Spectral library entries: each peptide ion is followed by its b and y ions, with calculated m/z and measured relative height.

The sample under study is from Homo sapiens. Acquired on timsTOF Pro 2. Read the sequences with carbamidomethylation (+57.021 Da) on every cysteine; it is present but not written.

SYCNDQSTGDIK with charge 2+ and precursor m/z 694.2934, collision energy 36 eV
- 260.197:27 = y2
- 375.224:37 = y3
- 411.133:67 = b3
- 432.245:36 = y4
- 533.293:69 = y5
- 620.325:69 = y6
- 640.203:24 = b5
- 748.384:66 = y7
- 768.262:20 = b6
- 855.294:22 = b7
- 863.411:100 = y8
- 977.453:49 = y9
- 1013.363:15 = b9
- 1128.390:16 = b10
- 1137.484:57 = y10
- 1300.547:11 = y11

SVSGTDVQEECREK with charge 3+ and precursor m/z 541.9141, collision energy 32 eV
- 331.161:75 = b4
- 432.209:100 = b5
- 432.257:70 = y3
- 592.287:70 = y4
- 719.317:68 = y12^2
- 721.330:43 = y5
- 978.431:84 = y7
- 1192.526:90 = y9

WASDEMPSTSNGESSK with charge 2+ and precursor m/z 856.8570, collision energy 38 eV
- 345.156:51 = b3
- 460.183:43 = b4
- 507.241:65 = y5
- 589.225:43 = b5
- 621.284:76 = y6
- 708.316:44 = y7
- 720.266:47 = b6
- 993.448:100 = y10
- 1005.398:20 = b9
- 1124.489:37 = y11
- 1253.531:13 = y12
- 1455.590:38 = y14

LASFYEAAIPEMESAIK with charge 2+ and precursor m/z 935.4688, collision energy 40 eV
- 272.160:14 = b3
- 418.266:38 = y4
- 419.229:57 = b4
- 582.292:53 = b5
- 678.349:15 = y6
- 711.335:48 = b6
- 782.372:59 = b7
- 853.409:47 = b8
- 904.444:100 = y8
- 966.493:36 = b9
- 1017.529:65 = y9
- 1063.546:30 = b10
- 1088.566:37 = y10
- 1159.603:22 = y11
- 1288.645:39 = y12
- 1451.709:31 = y13

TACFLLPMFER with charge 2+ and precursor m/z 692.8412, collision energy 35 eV
- 333.123:54 = b3
- 480.191:43 = b4
- 679.323:100 = y5
- 792.407:34 = y6
- 905.491:54 = y7
- 1052.560:39 = y8
- 1212.590:39 = y9